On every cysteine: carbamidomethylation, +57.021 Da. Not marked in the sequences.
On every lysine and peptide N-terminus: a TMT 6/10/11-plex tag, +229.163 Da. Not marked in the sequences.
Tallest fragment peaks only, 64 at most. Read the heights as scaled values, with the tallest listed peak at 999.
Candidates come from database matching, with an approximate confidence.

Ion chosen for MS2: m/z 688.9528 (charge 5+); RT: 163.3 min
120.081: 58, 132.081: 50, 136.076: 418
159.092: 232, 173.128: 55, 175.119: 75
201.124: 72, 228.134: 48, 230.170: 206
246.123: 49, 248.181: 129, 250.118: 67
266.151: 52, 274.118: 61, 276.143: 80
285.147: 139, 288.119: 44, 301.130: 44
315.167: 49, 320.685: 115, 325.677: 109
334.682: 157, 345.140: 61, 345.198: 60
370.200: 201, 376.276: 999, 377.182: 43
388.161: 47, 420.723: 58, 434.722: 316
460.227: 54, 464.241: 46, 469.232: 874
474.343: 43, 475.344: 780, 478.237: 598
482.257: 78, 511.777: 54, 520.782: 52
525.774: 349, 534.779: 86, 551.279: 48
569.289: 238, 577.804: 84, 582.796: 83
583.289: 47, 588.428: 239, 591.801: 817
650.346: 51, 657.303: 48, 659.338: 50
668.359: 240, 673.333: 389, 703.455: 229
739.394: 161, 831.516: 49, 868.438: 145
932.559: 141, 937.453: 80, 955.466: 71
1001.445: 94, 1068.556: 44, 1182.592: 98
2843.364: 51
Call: DHSVAESLNYVASWNMSM[+15.9949]LQTQDLVK [possible, 60%] or DHSVAESLNYVASWNM[+15.9949]SMLQTQDLVK [possible, 40%]
Peak identities under the best match: 136.076 (Imm-Y) | 159.092 (Imm-W) | 173.128 (internal SL-CO) | 201.124 (internal SL) | 228.134 (internal LN) | 230.170 (cleaved tag) | 246.123 (internal SW-CO) | 274.118 (internal SW) | 276.143 (b3-H2O++) | 285.147 (b3++) | 288.119 (internal AES) | 301.130 (internal WN) | 315.167 (internal SLN) | 325.677 (b4-H2O++) | 334.682 (b4++) | 345.140 (internal TQD) | 345.198 (b1) | 370.200 (b5++) | 376.276 (y1) | 377.182 (internal NYV) | 388.161 (internal SWN) | 434.722 (b6++) | 464.241 (b2-H2O) | 469.232 (b7-H2O++) | 475.344 (y2) | 478.237 (b7++) | 482.257 (b2) | 525.774 (b8-H2O++) | 534.779 (b8++) | 551.279 (b3-H2O) | 569.289 (b3) | 582.796 (b9-H2O++) | 583.289 (b9-NH3++) | 588.428 (y3) | 591.801 (b9++) | 650.346 (b4-H2O) | 668.359 (b4) | 673.333 (b10++) | 703.455 (y4) | 739.394 (b5) | 831.516 (y5) | 868.438 (b6) | 932.559 (y6) | 937.453 (b7-H2O) | 955.466 (b7) | 1068.556 (b8) | 1182.592 (b9)

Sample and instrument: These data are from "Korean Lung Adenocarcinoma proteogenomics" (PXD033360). Biological source: Homo sapiens. Digestion was done with trypsin. Measured on Q Exactive (HCD).